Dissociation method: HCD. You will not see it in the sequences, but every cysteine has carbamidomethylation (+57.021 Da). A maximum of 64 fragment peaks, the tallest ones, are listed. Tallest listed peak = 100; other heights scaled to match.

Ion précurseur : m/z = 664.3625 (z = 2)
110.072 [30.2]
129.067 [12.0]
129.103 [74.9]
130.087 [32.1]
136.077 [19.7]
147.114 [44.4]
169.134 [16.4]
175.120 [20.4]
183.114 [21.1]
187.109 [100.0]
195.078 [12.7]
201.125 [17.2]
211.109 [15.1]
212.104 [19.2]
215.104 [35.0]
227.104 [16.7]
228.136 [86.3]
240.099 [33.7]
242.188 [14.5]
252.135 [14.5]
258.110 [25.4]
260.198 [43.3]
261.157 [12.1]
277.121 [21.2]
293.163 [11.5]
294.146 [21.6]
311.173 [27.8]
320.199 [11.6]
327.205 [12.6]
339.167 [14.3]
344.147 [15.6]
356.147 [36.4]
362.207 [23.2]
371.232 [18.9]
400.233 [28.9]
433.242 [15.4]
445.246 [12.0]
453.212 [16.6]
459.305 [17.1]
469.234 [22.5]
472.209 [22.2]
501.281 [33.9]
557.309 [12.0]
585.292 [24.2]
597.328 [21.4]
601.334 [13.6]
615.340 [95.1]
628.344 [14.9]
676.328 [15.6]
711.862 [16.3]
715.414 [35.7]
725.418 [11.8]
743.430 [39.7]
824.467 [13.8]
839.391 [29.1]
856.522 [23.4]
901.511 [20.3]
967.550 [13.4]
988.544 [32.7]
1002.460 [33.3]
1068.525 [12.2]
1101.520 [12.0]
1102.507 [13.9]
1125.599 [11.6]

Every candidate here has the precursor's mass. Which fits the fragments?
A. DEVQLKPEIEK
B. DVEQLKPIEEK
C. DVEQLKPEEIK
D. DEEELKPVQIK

It's C: DVEQLKPEEIK. Matched b and y fragment ions: 7 for A, 9 for B, 11 for C and 3 for D.

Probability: 0.99
Peak labels: 129.103 y1-H2O | 130.087 y1-NH3 | 147.114 y1 | 187.109 a2 | 215.104 b2 | 242.188 y2-H2O | 260.198 y2 | 344.147 b3 | 356.147 PEE internal | 371.232 y3-H2O | 469.234 PEEI internal | 472.209 b4 | 557.309 y9^2+ | 585.292 b5 | 597.328 y5-H2O | 615.340 y5 | 725.418 y6-H2O | 743.430 y6 | 856.522 y7 | 967.550 y8-NH3 | 1068.525 b9